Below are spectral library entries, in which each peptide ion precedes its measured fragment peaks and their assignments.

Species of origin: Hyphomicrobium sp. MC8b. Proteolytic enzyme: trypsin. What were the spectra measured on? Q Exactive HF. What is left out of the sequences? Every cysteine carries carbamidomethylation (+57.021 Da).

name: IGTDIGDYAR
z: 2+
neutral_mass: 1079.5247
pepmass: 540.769
mz_array: [967.451, 938.428, 809.373, 791.368, 715.466, 694.352, 662.328, 644.431, 636.343, 581.267, 531.282, 436.225, 409.219, 337.195, 331.234, 277.118, 272.161, 266.125, 260.196, 256.092, 249.123, 209.105, 201.123, 195.087, 175.119, 171.112, 167.092, 147.112, 143.118, 143.081, 136.076, 130.086, 129.102, 120.081, 115.087, 112.087, 110.071, 104.053, 86.097, 84.081]
intensity_array: [121, 32, 76, 74, 55, 199, 208, 34, 57, 291, 150, 58, 244, 34, 50, 90, 71, 52, 85, 80, 91, 48, 56, 79, 279, 162, 77, 316, 214, 71, 128, 195, 305, 612, 97, 49, 183, 61, 999, 270]
label: ["y9", null, "y7", "y7-H2O", null, "y6", null, null, null, "y5", null, null, "y3", null, null, null, "b3", null, null, null, null, null, null, null, "y1", "b2", null, null, "a2", null, "Y immonium", null, null, null, null, "R-NH3 immonium", null, null, "L/I immonium", null]
Conf.: 0.99